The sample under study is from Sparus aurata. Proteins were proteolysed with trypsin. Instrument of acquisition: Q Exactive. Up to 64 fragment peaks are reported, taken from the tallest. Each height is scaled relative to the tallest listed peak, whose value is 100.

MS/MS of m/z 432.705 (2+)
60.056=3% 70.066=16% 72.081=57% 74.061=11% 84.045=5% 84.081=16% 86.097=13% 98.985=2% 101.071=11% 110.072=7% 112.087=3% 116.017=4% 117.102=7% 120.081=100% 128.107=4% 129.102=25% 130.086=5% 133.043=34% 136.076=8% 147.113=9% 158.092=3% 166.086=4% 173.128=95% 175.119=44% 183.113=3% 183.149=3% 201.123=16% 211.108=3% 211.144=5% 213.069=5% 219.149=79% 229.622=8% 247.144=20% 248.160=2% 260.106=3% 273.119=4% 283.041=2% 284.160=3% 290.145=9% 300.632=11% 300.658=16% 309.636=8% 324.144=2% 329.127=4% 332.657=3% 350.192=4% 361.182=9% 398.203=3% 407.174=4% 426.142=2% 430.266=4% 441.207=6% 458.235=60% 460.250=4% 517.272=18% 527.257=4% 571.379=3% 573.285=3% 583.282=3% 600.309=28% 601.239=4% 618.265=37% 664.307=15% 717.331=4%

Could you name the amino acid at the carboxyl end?
Arginine, R.

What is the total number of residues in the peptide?
Peptide length = 7 residues.

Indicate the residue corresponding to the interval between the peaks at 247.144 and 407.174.
Gap: 160.030 | Match: cysteine (C) with carbamidomethylation | Residue mass: 160.031

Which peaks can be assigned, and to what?
ion	m/z
y1	175.119
y2	290.145
y3	361.182
y4	458.235
y4^2	229.622
y5	618.265
y5^2	309.636
y6	717.331
b2	247.144
b3	407.174
y1-17	158.092
y2-17	273.119
y4-17	441.207
y5-17	601.239
y5-18^2	300.632
a2	219.149
int. VC[Carbamidomethyl]	260.106
int. C[Carbamidomethyl]PA	329.127
immonium P	70.066
immonium V	72.081
immonium R-17	112.087
immonium F	120.081
immonium C(cam)	133.043

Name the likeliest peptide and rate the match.
FVC[Carbamidomethyl]PADR [99%]

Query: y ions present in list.
y1, y2, y3, y4, y5 and y6.

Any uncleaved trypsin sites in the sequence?
The peptide contains none.

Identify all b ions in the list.
b2 and b3.

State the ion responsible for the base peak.
m/z 120.081 is identified as immonium F, representing the immonium ion of phenylalanine.